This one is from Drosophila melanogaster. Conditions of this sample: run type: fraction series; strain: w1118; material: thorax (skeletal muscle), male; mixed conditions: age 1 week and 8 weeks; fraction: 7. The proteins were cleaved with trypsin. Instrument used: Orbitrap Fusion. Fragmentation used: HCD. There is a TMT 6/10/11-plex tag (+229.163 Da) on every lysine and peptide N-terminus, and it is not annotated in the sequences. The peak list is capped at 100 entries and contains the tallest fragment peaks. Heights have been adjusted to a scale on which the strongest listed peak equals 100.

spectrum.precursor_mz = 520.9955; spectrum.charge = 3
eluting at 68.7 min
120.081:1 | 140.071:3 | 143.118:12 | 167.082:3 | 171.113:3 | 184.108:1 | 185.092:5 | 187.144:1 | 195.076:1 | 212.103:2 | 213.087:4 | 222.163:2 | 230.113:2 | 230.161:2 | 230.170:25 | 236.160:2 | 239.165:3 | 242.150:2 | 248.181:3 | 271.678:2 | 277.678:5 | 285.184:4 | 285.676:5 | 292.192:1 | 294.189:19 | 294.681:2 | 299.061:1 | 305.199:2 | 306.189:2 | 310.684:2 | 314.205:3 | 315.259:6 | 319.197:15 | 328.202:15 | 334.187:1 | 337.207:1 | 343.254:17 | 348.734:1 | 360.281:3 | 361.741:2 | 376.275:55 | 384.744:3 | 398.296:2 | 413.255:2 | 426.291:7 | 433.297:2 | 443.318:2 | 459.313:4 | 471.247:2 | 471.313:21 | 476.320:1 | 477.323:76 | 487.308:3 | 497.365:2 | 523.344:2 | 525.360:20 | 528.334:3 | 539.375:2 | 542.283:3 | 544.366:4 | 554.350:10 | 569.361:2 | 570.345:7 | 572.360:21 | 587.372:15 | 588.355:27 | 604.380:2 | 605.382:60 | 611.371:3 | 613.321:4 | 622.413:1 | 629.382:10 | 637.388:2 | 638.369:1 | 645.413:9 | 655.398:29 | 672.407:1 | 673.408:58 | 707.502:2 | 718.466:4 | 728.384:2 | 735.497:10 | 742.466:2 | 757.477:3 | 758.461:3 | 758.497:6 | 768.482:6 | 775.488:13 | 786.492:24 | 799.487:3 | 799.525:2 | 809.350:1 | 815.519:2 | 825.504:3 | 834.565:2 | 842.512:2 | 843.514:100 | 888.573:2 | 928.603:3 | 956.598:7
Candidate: IQTTLGIQTK (99%)
Modified residues: only the fixed ones
Intensity explained: 76%
Cleavages seen: 9 of 9
Neutral mass: 1559.965 Da
Residues whose order the peaks leave open: none
Identified fragments:
143.118 → internal-LG-28
171.113 → internal-LG
212.103 → internal-QT-18
230.113 → internal-QT
230.161 → y2-18^2+
230.170 → cleaved tag
239.165 → y2^2+
242.150 → internal-IQ
294.189 → y3-18^2+
294.681 → y3-17^2+
315.259 → a1
343.254 → b1
376.275 → y1
443.318 → a2
459.313 → y2-18
471.313 → b2
477.323 → y2
544.366 → a3
554.350 → b3-18
572.360 → b3
587.372 → y3-18
588.355 → y3-17
605.382 → y3
645.413 → a4
655.398 → b4-18
673.408 → b4
718.466 → y4
757.477 → y5-18
758.461 → y5-17
758.497 → a5
768.482 → b5-18
775.488 → y5
786.492 → b5
815.519 → a6
825.504 → b6-18
843.514 → b6
888.573 → y6
928.603 → a7
956.598 → b7